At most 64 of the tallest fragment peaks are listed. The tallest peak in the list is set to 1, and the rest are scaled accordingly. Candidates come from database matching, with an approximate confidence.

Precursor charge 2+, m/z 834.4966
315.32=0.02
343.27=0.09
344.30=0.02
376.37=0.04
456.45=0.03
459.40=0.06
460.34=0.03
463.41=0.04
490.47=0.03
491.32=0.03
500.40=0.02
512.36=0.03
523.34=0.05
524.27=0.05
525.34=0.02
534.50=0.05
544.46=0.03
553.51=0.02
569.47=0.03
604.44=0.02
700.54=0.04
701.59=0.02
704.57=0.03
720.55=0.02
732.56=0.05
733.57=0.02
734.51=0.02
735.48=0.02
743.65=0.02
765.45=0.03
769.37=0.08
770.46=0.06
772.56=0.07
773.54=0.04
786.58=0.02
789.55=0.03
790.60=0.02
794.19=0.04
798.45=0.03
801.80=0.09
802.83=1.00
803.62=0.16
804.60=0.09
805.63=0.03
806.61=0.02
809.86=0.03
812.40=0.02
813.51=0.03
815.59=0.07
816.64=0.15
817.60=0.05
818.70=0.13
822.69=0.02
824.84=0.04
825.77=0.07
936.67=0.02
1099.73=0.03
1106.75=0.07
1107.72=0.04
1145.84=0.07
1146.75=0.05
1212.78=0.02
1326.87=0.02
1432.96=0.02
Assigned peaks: 376.37 (y1+ +K[TMT6plex]); 523.34 (y2+ +M[Oxidation]); 936.67 (y6+); 1099.73 (y7+ +Y); 343.27 (b1+ +[TMT6plex]-L); 456.45 (b2+ +L); 569.47 (b3+ +L); 732.56 (b4+ +Y); 1145.84 (b8+); 734.51 (y4-NH3+); 315.32 (a1+); 704.57 (a4+); 818.70 (a5+); 1146.75 (b8+ M+1)
Peptide call: [TMT6plex]-LLLYNALDM[Oxidation]K[TMT6plex]
Reliability: 0.99
Share of listed intensity explained: 18% | Bond coverage: 6 of 9 | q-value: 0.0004

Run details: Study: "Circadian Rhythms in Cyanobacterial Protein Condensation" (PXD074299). The sample was taken from Synechococcus elongatus PCC 7942 = FACHB-805. Conditions of this sample: strain: PCC 7942; time: dusk; extract: insoluble pellet fraction. Proteins were cut into peptides with trypsin. Mass spectrometer: Orbitrap Fusion Lumos. Fragmentation method: CID. MS2 resolution: low (0.5 m/z tolerance).